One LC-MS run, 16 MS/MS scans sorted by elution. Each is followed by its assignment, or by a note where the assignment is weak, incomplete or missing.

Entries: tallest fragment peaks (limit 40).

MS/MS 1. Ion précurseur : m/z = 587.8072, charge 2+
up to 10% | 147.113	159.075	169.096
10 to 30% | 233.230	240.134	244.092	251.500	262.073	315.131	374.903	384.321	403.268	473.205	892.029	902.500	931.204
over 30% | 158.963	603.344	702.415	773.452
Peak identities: y1 = 147.113; b2 = 159.075; int NE = 244.092; int ANE = 315.131; y3 = 403.268; b5 = 473.205; y5 = 603.344; y6 = 702.415; y7 = 773.452; y8 = 902.500
Best match: SANEAVAEAK[+57.0215]K (75%) or anything else (25%)

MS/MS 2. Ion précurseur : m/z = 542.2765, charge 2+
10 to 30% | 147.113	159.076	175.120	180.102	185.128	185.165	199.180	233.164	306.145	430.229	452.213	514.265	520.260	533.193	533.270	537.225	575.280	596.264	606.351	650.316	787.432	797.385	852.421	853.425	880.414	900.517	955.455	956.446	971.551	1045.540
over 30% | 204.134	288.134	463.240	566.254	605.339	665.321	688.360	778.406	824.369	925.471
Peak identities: y1 = 147.113; b2 = 159.076; y2 = 204.134; b3-H2O = 288.134; b3 = 306.145; y4 = 452.213; y8²⁺ = 463.240; prec-H2O²⁺ = 533.270; y5 = 566.254; y6 = 665.321; y7 = 778.406; a8 = 852.421; a8 iso1 = 853.425; b8 = 880.414; y8 = 925.471
Best match: GTFLVNPEGK + a sodium ion in place of a proton (+21.982 Da) (site open) (90%)

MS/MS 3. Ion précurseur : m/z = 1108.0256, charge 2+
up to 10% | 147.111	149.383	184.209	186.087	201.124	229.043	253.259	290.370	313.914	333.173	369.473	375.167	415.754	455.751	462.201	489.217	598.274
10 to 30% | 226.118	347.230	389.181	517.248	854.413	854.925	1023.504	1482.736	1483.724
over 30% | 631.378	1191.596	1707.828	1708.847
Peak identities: y1 = 147.111; int AN = 186.087; int LS = 201.124; int PQ = 226.118; y3 = 347.230; b4-H2O = 375.167; int PQY = 389.181; b5-H2O = 489.217; y6 = 631.378; y15²⁺ = 854.413; y9 = 1023.504; y11 = 1191.596; y13 = 1482.736; y15 = 1707.828
Best match: GYTANPQYQPANYDNGLSLK isolated at M+1 (85%) or anything else (15%)
Chemical formula: C98H144N26O33; Monoisotopic mass: 2213.0389 Da; Backbone bonds with an ion: 7 of 19

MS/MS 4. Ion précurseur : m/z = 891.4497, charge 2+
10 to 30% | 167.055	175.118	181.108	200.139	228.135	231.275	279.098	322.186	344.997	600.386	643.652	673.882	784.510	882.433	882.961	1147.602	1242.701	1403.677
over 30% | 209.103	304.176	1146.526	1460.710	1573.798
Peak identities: y1 = 175.118; a2 = 181.108; b2 = 209.103; b3-H2O = 304.176; b3 = 322.186; y5 = 600.386; y7 = 784.510; y13 = 1403.677; y14 = 1460.710; y15 = 1573.798
Best match: HAIGC[+57.0215]AN[+0.9840]GTDAIQIALR (70%) or anything else (30%)

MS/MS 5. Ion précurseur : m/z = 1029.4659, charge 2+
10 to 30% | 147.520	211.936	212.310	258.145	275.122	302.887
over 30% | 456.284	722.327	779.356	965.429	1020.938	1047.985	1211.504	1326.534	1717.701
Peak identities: y2-H2O = 258.145; b4 = 456.284; y7 = 722.327; y8 = 779.356; y9 = 965.429; y11 = 1211.504; y12 = 1326.534
Best match: KLVDQFDMDWGSNSGTEK isolated at M+1 (90%)
Chemical formula: C88H133N23O32S; Monoisotopic mass: 2055.9208 Da; Backbone bonds with an ion: 6 of 17

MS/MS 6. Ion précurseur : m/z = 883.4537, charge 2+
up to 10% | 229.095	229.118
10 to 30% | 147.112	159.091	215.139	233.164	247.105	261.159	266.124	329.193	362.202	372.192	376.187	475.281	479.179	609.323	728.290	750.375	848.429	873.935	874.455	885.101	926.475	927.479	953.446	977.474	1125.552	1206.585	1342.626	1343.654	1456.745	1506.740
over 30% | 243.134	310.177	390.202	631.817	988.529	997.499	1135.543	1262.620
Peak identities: y1 = 147.112; a2 = 215.139; int LF-CO = 233.164; b2 = 243.134; int LF = 261.159; int HQ = 266.124; y2 = 310.177; a3 = 362.202; b3-H2O = 372.192; b3 = 390.202; y5 = 609.323; y11²⁺ = 631.817; prec-H2O²⁺ = 873.935; b8 = 926.475; b8 iso1 = 927.479; y9 = 997.499; y10 = 1125.552; y11 = 1262.620; b12 = 1342.626
Best match: ELFIHQASVMGEIYK isolated at M+1 (75%) or ELFIHQAAVM[+15.9949]GEIYK isolated at M+1 (25%)
Different peptides fit this precursor.

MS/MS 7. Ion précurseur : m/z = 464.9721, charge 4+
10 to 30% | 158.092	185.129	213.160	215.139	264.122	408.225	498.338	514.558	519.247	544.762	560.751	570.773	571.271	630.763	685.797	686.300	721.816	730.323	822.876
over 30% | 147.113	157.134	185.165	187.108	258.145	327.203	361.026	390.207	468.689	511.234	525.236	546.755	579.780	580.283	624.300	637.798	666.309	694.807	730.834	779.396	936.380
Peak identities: y1 = 147.113; a2 = 185.165; b2 = 213.160; b3 = 327.203; y3 = 408.225; y5 = 624.300; y13-H2O²⁺ = 685.797; y13-NH3²⁺ = 686.300; y13²⁺ = 694.807; y14-NH3²⁺ = 721.816; y14²⁺ = 730.323; b10 = 936.380
Best match: IVNAADDAAGLAISENFK + a calcium ion in place of two protons (+37.947 Da) (site open) (40%) or anything else (60%)

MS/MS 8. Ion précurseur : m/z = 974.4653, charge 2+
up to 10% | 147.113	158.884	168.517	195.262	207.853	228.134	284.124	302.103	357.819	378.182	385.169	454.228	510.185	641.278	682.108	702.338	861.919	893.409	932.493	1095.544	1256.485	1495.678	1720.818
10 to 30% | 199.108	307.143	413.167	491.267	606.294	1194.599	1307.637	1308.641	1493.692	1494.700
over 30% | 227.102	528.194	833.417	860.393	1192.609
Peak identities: y1 = 147.113; int PE-CO = 199.108; int PE = 227.102; b3 = 228.134; int PEG = 284.124; y2 = 307.143; y3 = 378.182; int PEGE = 413.167; b5 = 454.228; y4 = 491.267; int PEGED = 528.194; y5 = 606.294; y6-NH3 = 702.338; y7 = 833.417; y15²⁺ = 860.393; y8 = 932.493; y9 = 1095.544; y10 = 1192.609; y11 = 1307.637; y11 iso1 = 1308.641; y13 = 1493.692; y13 iso1 = 1494.700
Best match: GGLPEGEDPYVNLDLAC[+57.0215]K isolated at M+1 (99%)
Chemical formula: C84H131N21O30S; Monoisotopic mass: 1945.9091 Da; Backbone bonds with an ion: 12 of 17

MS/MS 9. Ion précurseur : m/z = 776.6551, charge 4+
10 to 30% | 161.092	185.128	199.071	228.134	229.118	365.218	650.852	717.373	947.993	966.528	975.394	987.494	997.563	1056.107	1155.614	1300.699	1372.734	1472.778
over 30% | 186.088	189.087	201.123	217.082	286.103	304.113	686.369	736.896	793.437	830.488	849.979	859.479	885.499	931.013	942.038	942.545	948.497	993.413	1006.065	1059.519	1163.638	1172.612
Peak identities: a2 = 161.092; int IA = 185.128; b2 = 189.087; int DT-H2O = 199.071; y2-NH3 = 201.123; int DT = 217.082; int VQ = 228.134; int DL = 229.118; b3-H2O = 286.103; b3 = 304.113; y3 = 365.218; y11²⁺ = 650.852; y12²⁺ = 686.369; y6 = 717.373; y13²⁺ = 736.896; y14²⁺ = 793.437; y15²⁺ = 849.979; y16²⁺ = 885.499; y17²⁺ = 942.038; y17²⁺ iso1 = 942.545; b10-H2O = 975.394; y18-NH3²⁺ = 997.563; y18²⁺ = 1006.065; y9 = 1059.519; y21²⁺ = 1163.638; y10 = 1172.612; y11 = 1300.699; y13 = 1472.778
Best match: TSDLDTGSSEVQIALLTAKINDLTNHFAK isolated at M+1 (99%)
Chemical formula: C134H220N36O48; Monoisotopic mass: 3101.5881 Da; Backbone bonds with an ion: 15 of 28

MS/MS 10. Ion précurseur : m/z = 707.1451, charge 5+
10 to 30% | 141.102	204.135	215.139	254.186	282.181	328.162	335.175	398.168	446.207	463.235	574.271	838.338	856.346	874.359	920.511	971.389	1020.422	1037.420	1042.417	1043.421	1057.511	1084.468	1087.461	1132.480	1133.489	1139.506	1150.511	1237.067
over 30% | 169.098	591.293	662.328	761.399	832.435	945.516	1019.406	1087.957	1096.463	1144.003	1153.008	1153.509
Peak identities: int PA-CO = 141.102; int PA = 169.098; y2 = 204.135; a2 = 215.139; int IPA = 282.181; int AQQ = 328.162; y3 = 335.175; int PADN = 398.168; y4-NH3 = 446.207; y4 = 463.235; y5-NH3 = 574.271; y5 = 591.293; y6 = 662.328; y7 = 761.399; y8 = 832.435; b7-H2O = 856.346; b7 = 874.359; y9 = 945.516; b8-H2O = 1019.406; b8 = 1037.420; b19-H2O²⁺ = 1087.461; b19-NH3²⁺ = 1087.957; b19²⁺ = 1096.463; b20-H2O²⁺ = 1144.003; b9 = 1150.511; b20²⁺ = 1153.008; b20²⁺ iso1 = 1153.509; b22²⁺ = 1237.067
Best match: ELDYHDTYLAADYSHPADNIPAILAVAQQMGK isolated at M+1 (90%)
Chemical formula: C157H236N40O51S; Monoisotopic mass: 3529.6824 Da; Backbone bonds with an ion: 14 of 31

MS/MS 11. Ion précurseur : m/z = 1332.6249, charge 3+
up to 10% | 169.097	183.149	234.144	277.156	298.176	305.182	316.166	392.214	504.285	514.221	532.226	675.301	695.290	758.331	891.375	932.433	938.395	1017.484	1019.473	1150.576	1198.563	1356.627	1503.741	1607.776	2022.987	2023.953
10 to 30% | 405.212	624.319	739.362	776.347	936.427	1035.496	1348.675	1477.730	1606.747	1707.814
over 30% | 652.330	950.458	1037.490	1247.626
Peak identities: int PA = 169.097; y2 = 234.144; b2 = 277.156; int PIS = 298.176; y3 = 305.182; int PAF = 316.166; y4 = 392.214; b3 = 405.212; b4 = 504.285; y12²⁺ = 624.319; y6 = 652.330; int PAFTEE = 675.301; y7 = 739.362; b8 = 936.427; y9 = 950.458; b9-H2O = 1017.484; y10-H2O = 1019.473; b9 = 1035.496; y10 = 1037.490; y11 = 1150.576; b10 = 1198.563; y12 = 1247.626; y13 = 1348.675; b12 = 1356.627; y14 = 1477.730; y15 = 1606.747; y16 = 1707.814; y19 = 2022.987
Best match: YLQVSTDEVYGTLQMEDPAFTEETPISPNSPYSASK isolated at M+1 (98%)
Chemical formula: C176H264N40O64S; Monoisotopic mass: 3993.8354 Da; Backbone bonds with an ion: 21 of 35

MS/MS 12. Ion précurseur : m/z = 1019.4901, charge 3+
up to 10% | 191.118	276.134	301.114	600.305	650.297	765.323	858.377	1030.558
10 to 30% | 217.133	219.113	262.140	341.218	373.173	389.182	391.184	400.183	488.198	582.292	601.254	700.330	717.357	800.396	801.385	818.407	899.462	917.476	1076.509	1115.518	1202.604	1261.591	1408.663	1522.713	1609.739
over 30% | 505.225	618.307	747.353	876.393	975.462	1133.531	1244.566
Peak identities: a2 = 191.118; b2 = 219.113; y2 = 262.140; int FQ = 276.134; int GEN = 301.114; y3-H2O = 373.173; int GPFS = 389.182; y3 = 391.184; int VGEN = 400.183; y4-NH3 = 488.198; y4 = 505.225; y5-H2O = 600.305; y5 = 618.307; b7-NH3 = 700.330; b7 = 717.357; y6 = 747.353; b8-H2O = 800.396; b8-NH3 = 801.385; b8 = 818.407; y7-H2O = 858.377; y7 = 876.393; b9-H2O = 899.462; b9 = 917.476; y8 = 975.462; b10 = 1030.558; y9 = 1076.509; y10-H2O = 1115.518; y10 = 1133.531; b12 = 1202.604; y11-NH3 = 1244.566; y11 = 1261.591; y12 = 1408.663; y13 = 1522.713; y14 = 1609.739
Best match: FAVGENVTVIDGPFSNFQGTVEEINEDK isolated at M+1 (99%)
Chemical formula: C135H203N33O48; Monoisotopic mass: 3054.4458 Da; Backbone bonds with an ion: 19 of 27

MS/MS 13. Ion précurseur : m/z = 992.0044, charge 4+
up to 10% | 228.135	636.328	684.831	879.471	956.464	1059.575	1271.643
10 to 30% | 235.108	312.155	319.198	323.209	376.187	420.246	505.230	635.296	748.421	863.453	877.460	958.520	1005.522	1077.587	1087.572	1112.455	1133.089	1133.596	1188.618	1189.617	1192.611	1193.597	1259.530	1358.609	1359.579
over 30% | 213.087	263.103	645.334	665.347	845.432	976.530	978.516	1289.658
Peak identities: int PD = 213.087; int VQ = 228.135; a2 = 235.108; b2 = 263.103; int PDV = 312.155; y3 = 319.198; int PPK = 323.209; b3 = 376.187; y4 = 420.246; b4 = 505.230; y12-H2O²⁺ = 636.328; y12²⁺ = 645.334; y7 = 748.421; y8 = 877.460; y9 = 978.516; y10-H2O = 1059.575; y10 = 1077.587; b9 = 1112.455; y22²⁺ = 1133.089; y22²⁺ iso1 = 1133.596; y23-NH3²⁺ = 1188.618; y11 = 1192.611; b10 = 1259.530; y12-H2O = 1271.643; y12 = 1289.658; b11 = 1358.609
Best match: DFLESDQNYFVIVQPPKPGGMPTLPDVTENTLTATK isolated at M+2 (90%)
Chemical formula: C178H276N42O58S; Monoisotopic mass: 3961.9659 Da; Backbone bonds with an ion: 15 of 35

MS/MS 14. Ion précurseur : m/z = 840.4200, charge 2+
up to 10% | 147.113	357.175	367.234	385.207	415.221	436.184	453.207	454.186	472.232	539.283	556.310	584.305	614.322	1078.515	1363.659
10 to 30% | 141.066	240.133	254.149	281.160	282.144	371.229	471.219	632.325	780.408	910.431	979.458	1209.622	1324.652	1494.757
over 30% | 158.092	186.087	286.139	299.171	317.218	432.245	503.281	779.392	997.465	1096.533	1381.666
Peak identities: y1 = 147.113; a2 = 158.092; b2 = 186.087; b3-H2O = 281.160; b3-NH3 = 282.144; int IGD = 286.139; b3 = 299.171; y3 = 317.218; int AIGD = 357.175; int GDIV = 385.207; y4-NH3 = 415.221; y4 = 432.245; b5-H2O = 453.207; b5 = 471.219; y5 = 503.281; a6 = 556.310; b6 = 584.305; y6 = 632.325; y7 = 779.392; y8 = 910.431; y9-H2O = 979.458; y9 = 997.465; y10-H2O = 1078.515; y10 = 1096.533; y11 = 1209.622; y12 = 1324.652; y13-H2O = 1363.659; y13 = 1381.666; y14 = 1494.757
Best match: NAIGDIVSMFEAN[+0.9840]GLK (99%)
Chemical formula: C73H118N18O25S; Monoisotopic mass: 1678.8236 Da; Backbone bonds with an ion: 13 of 15

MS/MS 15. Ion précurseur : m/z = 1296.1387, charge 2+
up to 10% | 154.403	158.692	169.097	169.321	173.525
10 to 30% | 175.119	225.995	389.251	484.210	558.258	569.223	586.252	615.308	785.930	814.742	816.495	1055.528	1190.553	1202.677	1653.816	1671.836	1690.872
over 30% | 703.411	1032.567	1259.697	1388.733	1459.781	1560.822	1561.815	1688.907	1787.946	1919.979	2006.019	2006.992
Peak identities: y1 = 175.119; y3 = 389.251; b6-NH3 = 569.223; b6 = 586.252; y6 = 703.411; y7 = 816.495; y9 = 1032.567; y11 = 1202.677; y12 = 1259.697; y13 = 1388.733; y14 = 1459.781; y15 = 1560.822; y15 iso1 = 1561.815; y16-NH3 = 1671.836; y17 = 1787.946; y19 = 2006.019
Best match: NAN[+0.9840]DGISMVQTAEGGLSEISNILTR (60%) or N[+0.9840]ANDGISMVQTAEGGLSEISNILTR (30%)

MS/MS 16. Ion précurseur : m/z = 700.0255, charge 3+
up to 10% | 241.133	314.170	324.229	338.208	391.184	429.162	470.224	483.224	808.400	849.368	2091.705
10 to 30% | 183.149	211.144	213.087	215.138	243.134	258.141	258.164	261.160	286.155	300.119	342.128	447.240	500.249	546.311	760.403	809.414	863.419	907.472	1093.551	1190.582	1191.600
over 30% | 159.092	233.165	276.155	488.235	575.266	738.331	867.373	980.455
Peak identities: Imm-W = 159.092; int PL-CO = 183.149; int PL = 211.144; int PD = 213.087; int LE-CO = 215.138; a2 = 233.165; int LE = 243.134; y2-H2O = 258.141; b2 = 261.160; y2 = 276.155; int WV = 286.155; int SPD = 300.119; int VVD = 314.170; int PLL = 324.229; int PDE = 342.128; y3 = 391.184; int SPDE = 429.162; b3 = 447.240; y4-H2O = 470.224; y4 = 488.235; int WVVD = 500.249; b4 = 546.311; y5 = 575.266; y6 = 738.331; b6 = 760.403; y7-H2O = 849.368; y7 = 867.373; b7 = 907.472; y8 = 980.455; y9 = 1093.551
Best match: FLWVVDFPLLEYSPDEK isolated at M+1 (99%)
Chemical formula: C103H145N19O28; Monoisotopic mass: 2096.0506 Da; Backbone bonds with an ion: 13 of 16

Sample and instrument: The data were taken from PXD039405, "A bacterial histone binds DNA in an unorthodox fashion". The digesting enzyme was trypsin. The peptide ions were fragmented by HCD.